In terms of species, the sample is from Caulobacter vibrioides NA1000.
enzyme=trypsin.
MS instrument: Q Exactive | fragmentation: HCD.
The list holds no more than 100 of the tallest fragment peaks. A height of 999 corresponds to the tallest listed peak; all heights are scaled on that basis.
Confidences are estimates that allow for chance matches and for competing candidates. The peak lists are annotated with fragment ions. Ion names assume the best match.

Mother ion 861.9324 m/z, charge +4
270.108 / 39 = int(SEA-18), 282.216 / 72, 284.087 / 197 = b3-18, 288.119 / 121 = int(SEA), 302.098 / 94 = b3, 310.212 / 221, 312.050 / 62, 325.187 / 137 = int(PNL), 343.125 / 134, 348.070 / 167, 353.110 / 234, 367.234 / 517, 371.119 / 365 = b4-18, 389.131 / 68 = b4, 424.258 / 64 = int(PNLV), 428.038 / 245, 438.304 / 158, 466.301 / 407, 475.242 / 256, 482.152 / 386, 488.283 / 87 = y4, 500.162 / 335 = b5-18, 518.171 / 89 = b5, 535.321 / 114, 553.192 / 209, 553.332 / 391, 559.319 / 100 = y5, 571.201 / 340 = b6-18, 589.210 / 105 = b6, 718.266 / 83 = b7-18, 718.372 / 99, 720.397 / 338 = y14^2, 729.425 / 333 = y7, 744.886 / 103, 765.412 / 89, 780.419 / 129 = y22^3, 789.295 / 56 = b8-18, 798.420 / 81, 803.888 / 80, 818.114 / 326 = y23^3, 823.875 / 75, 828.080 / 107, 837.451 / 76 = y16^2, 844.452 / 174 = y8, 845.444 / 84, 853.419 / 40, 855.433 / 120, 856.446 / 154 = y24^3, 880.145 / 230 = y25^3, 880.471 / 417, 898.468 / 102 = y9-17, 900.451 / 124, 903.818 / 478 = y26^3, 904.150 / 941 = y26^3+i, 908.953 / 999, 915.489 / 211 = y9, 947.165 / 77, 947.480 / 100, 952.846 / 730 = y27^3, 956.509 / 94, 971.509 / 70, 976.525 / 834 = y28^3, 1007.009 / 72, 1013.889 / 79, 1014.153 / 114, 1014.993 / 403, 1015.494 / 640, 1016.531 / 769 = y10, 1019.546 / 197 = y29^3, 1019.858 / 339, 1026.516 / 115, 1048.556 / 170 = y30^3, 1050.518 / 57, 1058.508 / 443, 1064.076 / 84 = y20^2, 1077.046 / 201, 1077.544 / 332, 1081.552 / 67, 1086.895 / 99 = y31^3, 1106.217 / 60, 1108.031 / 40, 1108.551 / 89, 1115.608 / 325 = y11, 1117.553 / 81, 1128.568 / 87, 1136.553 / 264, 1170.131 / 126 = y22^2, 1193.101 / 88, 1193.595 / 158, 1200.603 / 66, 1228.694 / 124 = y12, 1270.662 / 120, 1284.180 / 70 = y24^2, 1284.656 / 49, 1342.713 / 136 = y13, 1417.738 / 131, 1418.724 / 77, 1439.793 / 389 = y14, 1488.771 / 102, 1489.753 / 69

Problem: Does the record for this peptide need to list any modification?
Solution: None to report.

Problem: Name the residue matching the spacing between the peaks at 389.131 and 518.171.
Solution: Observed difference: 129.040. Matching residue: glutamate (E). Residue mass: 129.043.

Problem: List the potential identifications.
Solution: EGDSEAFAADLPDRPISPHPNLVTADGLAAIER - 0.99